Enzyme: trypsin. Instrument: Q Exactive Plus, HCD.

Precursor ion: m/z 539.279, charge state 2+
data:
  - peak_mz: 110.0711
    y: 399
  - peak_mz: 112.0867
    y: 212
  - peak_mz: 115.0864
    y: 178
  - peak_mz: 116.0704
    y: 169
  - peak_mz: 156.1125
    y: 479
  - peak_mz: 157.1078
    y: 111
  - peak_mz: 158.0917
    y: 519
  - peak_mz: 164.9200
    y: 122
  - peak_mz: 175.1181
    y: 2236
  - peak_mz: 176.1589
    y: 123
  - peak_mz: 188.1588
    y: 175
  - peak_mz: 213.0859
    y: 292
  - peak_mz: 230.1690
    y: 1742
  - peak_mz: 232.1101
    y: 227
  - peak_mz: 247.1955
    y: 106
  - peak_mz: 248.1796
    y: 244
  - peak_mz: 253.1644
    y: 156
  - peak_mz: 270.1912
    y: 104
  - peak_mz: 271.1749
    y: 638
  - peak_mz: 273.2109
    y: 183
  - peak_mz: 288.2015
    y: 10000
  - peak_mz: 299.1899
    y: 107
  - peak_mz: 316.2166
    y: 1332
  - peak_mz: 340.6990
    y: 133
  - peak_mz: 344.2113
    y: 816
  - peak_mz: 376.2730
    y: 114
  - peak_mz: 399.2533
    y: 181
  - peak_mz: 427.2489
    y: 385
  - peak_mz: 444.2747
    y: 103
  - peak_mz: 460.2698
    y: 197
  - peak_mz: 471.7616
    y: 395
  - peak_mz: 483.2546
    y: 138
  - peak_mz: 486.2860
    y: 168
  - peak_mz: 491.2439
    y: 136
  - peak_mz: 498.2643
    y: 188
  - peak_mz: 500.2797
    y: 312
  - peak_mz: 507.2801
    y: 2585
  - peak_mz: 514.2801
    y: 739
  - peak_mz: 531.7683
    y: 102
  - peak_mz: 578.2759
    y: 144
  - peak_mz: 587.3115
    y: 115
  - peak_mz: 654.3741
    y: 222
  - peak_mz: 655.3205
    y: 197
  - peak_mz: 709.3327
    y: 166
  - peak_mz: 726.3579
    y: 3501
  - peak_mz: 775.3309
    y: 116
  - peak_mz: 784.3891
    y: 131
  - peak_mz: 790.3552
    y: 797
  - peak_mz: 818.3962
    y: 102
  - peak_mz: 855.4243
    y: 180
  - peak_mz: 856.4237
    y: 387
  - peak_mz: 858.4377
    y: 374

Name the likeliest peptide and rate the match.
[+229.1629]-NM[+15.9949]SPDLR [0.99]

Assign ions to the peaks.
175.1181	y1
288.2015	y2
500.2797	y4
587.3115	y5
344.2113	b1
491.2439	b2
578.2759	b3
790.3552	b5
157.1078	y1-H2O
158.0917	y1-NH3
270.1912	y2-H2O
271.1749	y2-NH3
483.2546	y4-NH3
427.2489	b2-CH4SO
514.2801	b3-CH4SO
726.3579	b5-CH4SO
316.2166	a1
507.2801	precursor-CH4SO++
213.0859	internal PD
112.0867	immonium R-NH3
230.1690	tag ion

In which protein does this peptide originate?
Gamma-adducin (Add3, Q9QYB5), residues 40 to 46.

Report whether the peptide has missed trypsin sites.
Zero.